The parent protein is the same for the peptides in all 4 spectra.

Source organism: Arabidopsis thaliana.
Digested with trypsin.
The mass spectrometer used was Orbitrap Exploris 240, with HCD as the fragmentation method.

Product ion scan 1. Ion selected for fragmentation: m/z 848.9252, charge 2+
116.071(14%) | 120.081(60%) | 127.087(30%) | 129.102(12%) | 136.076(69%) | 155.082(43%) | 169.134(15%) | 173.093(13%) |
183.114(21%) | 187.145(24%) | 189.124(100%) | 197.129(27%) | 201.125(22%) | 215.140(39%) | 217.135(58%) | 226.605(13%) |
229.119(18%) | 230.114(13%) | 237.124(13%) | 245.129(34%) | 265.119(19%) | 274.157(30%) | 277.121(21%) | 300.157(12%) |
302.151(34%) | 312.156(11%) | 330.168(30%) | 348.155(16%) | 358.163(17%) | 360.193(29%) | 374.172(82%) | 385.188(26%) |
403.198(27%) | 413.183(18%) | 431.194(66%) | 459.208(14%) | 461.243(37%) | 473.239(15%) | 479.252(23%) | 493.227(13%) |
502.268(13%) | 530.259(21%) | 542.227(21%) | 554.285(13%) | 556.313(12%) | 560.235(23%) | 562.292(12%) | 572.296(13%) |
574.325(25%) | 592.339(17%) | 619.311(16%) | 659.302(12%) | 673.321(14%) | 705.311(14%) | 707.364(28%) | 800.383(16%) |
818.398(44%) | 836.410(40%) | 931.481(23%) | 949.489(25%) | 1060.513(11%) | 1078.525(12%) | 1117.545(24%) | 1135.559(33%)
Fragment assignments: 189.124 y2+ +VA | 562.292 y5+ +PFE | 619.311 y6+ +G | 215.140 b2+ +LT | 479.252 b4+ +YT | 592.339 b5+ +L | 707.364 b6+ +D | 836.410 b7+ +E | 949.489 b8+ +I | 1078.525 b9+ +E | 1135.559 b10+ +G | 300.157 y3-H2O+ | 197.129 b2-H2O+ | 360.193 b3-H2O+ | 461.243 b4-H2O+ | 574.325 b5-H2O+ | 818.398 b7-H2O+ | 931.481 b8-H2O+ | 1060.513 b9-H2O+ | 1117.545 b10-H2O+ | 187.145 a2+ | 127.087 int(GP-CO) | 155.082 int(GP) | 201.125 int(LD-CO) | 217.135 int(PF-CO) | 229.119 int(LD) | 237.124 int(TY-CO) | 245.129 int(PF) | 265.119 int(TY) | 277.121 int(FE) | 302.151 int(GPF) | 312.156 int(TLD-H2O) | 330.168 int(TLD) | 358.163 int(LDE) | 374.172 int(PFE) | 431.194 int(EGPF) | 459.208 int(TLDE) | 473.239 int(PFEV) | 120.081 imm(F) | 136.076 imm(Y)
Assignment: LTYTLDEIEGPFEVA 0.99

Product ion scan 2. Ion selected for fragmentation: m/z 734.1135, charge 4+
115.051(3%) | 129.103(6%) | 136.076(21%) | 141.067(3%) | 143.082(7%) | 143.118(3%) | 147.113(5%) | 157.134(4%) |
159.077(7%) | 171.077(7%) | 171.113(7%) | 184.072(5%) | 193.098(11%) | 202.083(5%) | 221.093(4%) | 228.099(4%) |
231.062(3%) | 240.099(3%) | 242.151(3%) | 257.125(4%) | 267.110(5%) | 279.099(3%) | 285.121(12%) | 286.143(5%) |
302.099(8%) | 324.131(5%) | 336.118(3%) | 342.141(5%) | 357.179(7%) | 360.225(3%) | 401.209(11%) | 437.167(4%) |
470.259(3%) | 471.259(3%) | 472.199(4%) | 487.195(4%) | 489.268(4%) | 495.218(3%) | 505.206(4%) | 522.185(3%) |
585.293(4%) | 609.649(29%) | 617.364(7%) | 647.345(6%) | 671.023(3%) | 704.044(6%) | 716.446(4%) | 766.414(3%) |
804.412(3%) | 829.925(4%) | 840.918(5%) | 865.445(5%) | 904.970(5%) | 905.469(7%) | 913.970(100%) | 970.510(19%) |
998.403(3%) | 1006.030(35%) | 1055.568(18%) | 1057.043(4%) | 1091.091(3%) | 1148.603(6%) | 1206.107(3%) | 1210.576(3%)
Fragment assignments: 147.113 y1+ +K | 360.225 y3+ +NV | 489.268 y4+ +E | 617.364 y5+ +K | 829.925 y15++ | 865.445 y16++ +A | 913.970 y17++ +P | 609.649 y17+++ | 970.510 y18++ +L | 647.345 y18+++ | 1006.030 y19++ +A | 671.023 y19+++ | 1055.568 y20++ +V | 704.044 y20+++ | 1091.091 y21++ +A | 1148.603 y22++ +N(deam) | 1206.107 y23++ +D | 804.412 y23+++ | 115.051 b2+ +GG | 202.083 b3+ +S | 129.103 y1-H2O+ | 471.259 y4-H2O+ | 904.970 y17-H2O++ | 184.072 b3-H2O+ | 285.121 b4-H2O+ | 342.141 b5-H2O+ | 505.206 b6-H2O+ | 141.067 int(TG-H2O) | 143.118 int(AV-CO) | 159.077 int(TG) | 171.113 int(AV) | 193.098 int(GY-CO) | 221.093 int(GY) | 231.062 int(DN(deam)) | 242.151 int(AVA) | 279.099 int(YD) | 286.143 int(N(deam)AV) | 302.099 int(DN(deam)A) | 336.118 int(GYD) | 357.179 int(N(deam)AVA) | 437.167 int(TGYD) | 136.076 imm(Y) | 905.469 y17-H2O++ isotope
Assignment: GGSTGYDN(deam)AVALPAGGRGDEEELVKENVK 0.90 or GGSTGYDNAVALPAGGRGDEEELVKENVK selected as M+1 0.10
Deamidation and a 13C precursor both add about 1 Da.

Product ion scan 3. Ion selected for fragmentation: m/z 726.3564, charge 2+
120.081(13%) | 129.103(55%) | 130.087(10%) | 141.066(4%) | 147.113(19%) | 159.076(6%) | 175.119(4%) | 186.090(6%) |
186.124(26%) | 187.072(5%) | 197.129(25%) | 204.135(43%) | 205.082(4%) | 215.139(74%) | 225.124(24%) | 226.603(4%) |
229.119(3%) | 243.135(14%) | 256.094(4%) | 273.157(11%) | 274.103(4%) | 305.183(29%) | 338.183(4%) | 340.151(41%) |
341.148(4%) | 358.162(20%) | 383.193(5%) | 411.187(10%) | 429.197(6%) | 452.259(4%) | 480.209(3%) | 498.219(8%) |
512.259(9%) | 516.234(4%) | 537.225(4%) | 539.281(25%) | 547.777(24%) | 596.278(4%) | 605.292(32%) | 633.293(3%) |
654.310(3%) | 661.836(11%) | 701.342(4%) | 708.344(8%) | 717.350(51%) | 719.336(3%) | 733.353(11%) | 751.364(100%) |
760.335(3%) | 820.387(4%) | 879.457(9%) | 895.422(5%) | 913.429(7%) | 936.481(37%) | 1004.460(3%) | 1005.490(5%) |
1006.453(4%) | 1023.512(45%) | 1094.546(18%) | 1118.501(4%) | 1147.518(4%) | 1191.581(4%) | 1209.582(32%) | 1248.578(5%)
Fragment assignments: 147.113 y1+ +K | 204.135 y2+ +G | 305.183 y3+ +T | 539.281 y5+ +SF | 654.310 y6+ +D | 751.364 y7+ +P | 879.457 y8+ +K | 936.481 y9+ +G | 1023.512 y10+ +S | 512.259 y10++ | 1094.546 y11+ +A | 547.777 y11++ | 1209.582 y12+ +D | 605.292 y12++ | 661.836 y13++ +L | 243.135 b2+ +Q(deam)L | 358.162 b3+ +D | 429.197 b4+ +A | 516.234 b5+ +S | 701.342 b7+ +GK | 913.429 b9+ +PD | 1248.578 b12+ +SFT | 129.103 y1-H2O+ | 130.087 y1-NH3+ | 186.124 y2-H2O+ | 733.353 y7-H2O+ | 225.124 b2-H2O+ | 340.151 b3-H2O+ | 411.187 b4-H2O+ | 498.219 b5-H2O+ | 895.422 b9-H2O+ | 215.139 a2+ | 717.350 precursor-H2O++ | 141.066 int(AS-H2O) | 159.076 int(AS) | 187.072 int(DA) | 229.119 int(LD) | 256.094 int(DAS-H2O) | 273.157 int(SGK) | 274.103 int(DAS) | 120.081 imm(F)
Assignment: Q(deam)LDASGKPDSFTGK 0.99

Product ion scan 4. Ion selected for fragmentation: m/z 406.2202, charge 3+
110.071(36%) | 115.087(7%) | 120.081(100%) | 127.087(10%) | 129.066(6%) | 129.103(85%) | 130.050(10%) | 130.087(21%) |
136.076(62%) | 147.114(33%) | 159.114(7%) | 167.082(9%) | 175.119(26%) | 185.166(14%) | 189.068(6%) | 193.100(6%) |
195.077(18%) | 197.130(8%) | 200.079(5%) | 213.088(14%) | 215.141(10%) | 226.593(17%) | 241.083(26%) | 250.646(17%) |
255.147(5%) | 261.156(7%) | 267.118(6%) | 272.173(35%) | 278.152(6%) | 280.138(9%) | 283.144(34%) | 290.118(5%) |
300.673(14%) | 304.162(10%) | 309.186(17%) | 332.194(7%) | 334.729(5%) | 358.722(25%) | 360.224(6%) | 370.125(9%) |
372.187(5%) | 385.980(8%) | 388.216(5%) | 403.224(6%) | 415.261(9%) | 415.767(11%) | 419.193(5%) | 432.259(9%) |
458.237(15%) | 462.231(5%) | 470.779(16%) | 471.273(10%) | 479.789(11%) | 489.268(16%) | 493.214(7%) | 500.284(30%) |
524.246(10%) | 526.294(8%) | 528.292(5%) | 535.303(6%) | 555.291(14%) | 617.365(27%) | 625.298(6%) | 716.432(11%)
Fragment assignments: 147.114 y1+ +K | 360.224 y3+ +NV | 489.268 y4+ +E | 617.365 y5+ +K | 309.186 y5++ | 716.432 y6+ +V | 358.722 y6++ | 415.261 y7++ +L | 479.789 y8++ +E | 129.103 y1-H2O+ | 130.087 y1-NH3+ | 300.673 y5-NH3++ | 470.779 y8-H2O++ | 471.273 y8-NH3++ | 535.303 y9-H2O++ | 241.083 b2-H2O+ | 370.125 b3-H2O+ | 372.187 int(KEN)
Assignment: EEELVKENVK 0.99

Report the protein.
Oxygen-evolving enhancer protein 1-1, chloroplastic (PSBO1, P23321).

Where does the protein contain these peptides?
LTYTLDEIEGPFEVA (167-181), QLDASGKPDSFTGK (217-230), GGSTGYDNAVALPAGGRGDEEELVKENVK (248-276), EEELVKENVK (267-276).

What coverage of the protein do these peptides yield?
Coverage: 58 of 332 residues, 17%.